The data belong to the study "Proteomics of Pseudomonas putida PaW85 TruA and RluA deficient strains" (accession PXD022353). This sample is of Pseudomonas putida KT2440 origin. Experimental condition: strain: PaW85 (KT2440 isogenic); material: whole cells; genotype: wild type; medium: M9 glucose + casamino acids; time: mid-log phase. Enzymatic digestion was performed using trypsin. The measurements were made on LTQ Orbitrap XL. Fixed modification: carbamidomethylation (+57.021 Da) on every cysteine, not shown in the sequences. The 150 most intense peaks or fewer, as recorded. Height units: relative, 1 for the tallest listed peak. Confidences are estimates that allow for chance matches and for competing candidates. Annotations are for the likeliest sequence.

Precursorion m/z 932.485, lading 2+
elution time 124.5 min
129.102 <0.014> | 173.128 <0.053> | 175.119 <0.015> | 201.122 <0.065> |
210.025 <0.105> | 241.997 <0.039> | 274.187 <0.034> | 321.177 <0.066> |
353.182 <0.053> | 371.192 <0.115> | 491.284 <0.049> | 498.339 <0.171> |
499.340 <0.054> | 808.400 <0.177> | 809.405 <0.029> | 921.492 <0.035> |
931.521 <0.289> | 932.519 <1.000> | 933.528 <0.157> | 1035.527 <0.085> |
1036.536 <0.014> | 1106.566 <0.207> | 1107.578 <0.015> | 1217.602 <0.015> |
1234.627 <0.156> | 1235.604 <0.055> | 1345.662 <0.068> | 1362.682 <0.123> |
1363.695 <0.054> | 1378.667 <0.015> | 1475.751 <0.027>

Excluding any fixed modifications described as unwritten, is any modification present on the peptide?
Nope.

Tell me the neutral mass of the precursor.
1862.955 Da, calculated as (m/z − 1.00728) × 2.

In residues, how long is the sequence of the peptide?
18 residues.

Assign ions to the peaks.
321.18 -> y3, 491.28 -> y5, 808.40 -> y8, 921.49 -> y9, 1035.53 -> y10, 1106.57 -> y11, 1234.63 -> y12, 1362.68 -> y13, 1475.75 -> y14, 201.12 -> b2, 129.10 -> y1-H2O, 1217.60 -> y12-NH3, 1345.66 -> y13-NH3, 371.19 -> b4-H2O, 173.13 -> a2, 809.41 -> y8 13C, 1036.54 -> y10 13C, 1107.58 -> y11 13C, 1363.70 -> y13 13C

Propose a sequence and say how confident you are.
#1 SLSTLQQANISTEGLSSK (confident, 99%)

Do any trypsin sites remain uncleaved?
None present.

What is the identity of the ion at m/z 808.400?
mz=808.400; ion=y8; description=the last 8 residues (STEGLSSK), charge 1+

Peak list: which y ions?
y3, y5, y8, y9, y10, y11, y12, y13 and y14.

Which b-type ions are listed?
b2.